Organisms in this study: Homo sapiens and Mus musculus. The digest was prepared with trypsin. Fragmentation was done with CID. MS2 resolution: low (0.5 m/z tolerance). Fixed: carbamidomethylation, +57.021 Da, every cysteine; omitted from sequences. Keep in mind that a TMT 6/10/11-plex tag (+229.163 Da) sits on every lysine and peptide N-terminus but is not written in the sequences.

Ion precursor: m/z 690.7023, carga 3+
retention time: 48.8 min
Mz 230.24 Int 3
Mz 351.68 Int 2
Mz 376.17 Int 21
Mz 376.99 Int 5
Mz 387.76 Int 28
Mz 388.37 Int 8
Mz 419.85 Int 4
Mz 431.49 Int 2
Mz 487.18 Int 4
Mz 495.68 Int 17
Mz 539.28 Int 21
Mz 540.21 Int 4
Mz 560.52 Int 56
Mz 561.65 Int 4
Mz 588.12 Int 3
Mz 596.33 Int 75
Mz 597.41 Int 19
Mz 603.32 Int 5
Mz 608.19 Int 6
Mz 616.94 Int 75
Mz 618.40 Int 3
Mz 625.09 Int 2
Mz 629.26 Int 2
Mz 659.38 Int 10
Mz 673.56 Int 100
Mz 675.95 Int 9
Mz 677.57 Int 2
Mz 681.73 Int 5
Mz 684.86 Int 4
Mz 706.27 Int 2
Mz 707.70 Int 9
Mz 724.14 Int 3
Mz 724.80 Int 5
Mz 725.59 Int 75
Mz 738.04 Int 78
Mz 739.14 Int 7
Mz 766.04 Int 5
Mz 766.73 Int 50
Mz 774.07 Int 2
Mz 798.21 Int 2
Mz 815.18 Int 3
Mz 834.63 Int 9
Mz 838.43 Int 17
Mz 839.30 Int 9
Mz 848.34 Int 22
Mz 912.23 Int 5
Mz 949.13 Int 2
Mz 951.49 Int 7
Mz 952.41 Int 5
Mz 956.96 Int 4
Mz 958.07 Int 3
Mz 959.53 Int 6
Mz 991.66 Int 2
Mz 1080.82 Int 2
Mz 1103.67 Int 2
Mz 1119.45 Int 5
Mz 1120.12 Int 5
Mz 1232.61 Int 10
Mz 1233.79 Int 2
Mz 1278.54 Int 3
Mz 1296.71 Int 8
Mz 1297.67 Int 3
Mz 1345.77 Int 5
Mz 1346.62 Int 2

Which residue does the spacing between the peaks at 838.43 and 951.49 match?
That is a gap of 113.06, so it matches leucine or isoleucine (L/I) (residue mass 113.08).

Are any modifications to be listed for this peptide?
No.

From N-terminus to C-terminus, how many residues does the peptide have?
Length: 13 residues.

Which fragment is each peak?
376.17 = y1 +K, 539.28 = y2 +Y, 596.33 = y3 +G, 725.59 = y4 +E, 838.43 = y5 +L, 419.85 = y5++, 951.49 = y6 +I, 1296.71 = y9 +SEE, 659.38 = b3 +RSW, 387.76 = b4++ +D, 495.68 = b6++ +SE, 1119.45 = b7 +E, 560.52 = b7++, 1232.61 = b8 +I, 616.94 = b8++, 1345.77 = b9 +L, 673.56 = b9++, 738.04 = b10++ +E, 766.73 = b11++ +G, 848.34 = b12++ +Y, 376.99 = y1 isotope, 540.21 = y2 isotope, 597.41 = y3 isotope, 839.30 = y5 isotope, 1233.79 = b8 isotope, 1297.67 = y9 isotope, 1346.62 = b9 isotope

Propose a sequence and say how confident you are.
- RSWDSEEILEGYK [near certain]

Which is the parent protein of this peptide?
Asparagine--tRNA ligase, cytoplasmic (Nars1, Q8BP47, Mus musculus), residues 489 to 501.

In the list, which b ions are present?
b3, b4, b6, b7, b8, b9, b10, b11 and b12.

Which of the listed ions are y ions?
y1, y2, y3, y4, y5, y6 and y9.